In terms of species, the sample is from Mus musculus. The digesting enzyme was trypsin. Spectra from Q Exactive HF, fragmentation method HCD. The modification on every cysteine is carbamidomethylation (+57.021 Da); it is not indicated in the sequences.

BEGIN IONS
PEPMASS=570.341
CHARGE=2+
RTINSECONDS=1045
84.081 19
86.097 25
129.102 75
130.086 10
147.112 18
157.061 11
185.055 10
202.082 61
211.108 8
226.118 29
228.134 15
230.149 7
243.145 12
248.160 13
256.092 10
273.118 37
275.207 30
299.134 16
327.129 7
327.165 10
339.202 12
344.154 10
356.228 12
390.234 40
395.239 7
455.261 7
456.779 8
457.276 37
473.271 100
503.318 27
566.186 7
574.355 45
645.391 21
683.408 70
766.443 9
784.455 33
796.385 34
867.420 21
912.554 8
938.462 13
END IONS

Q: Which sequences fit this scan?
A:
1. LNKTPIPQTK (high)

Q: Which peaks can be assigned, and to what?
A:
147.11  y1
248.16  y2
473.27  y4
683.41  y6
784.46  y7
912.55  y8
456.78  y8²⁺
228.13  b2
356.23  b3
457.28  b4
129.10  y1-H2O
130.09  y1-NH3
230.15  y2-H2O
455.26  y4-H2O
766.44  y7-H2O
211.11  b2-NH3
339.20  b3-NH3
226.12  int. PQ
243.15  int. NK
327.17  int. PQT
84.08  imm. K-NH3
86.10  imm. L/I

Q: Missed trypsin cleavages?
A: The count is 1, after K3.

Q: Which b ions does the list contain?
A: b2, b3 and b4.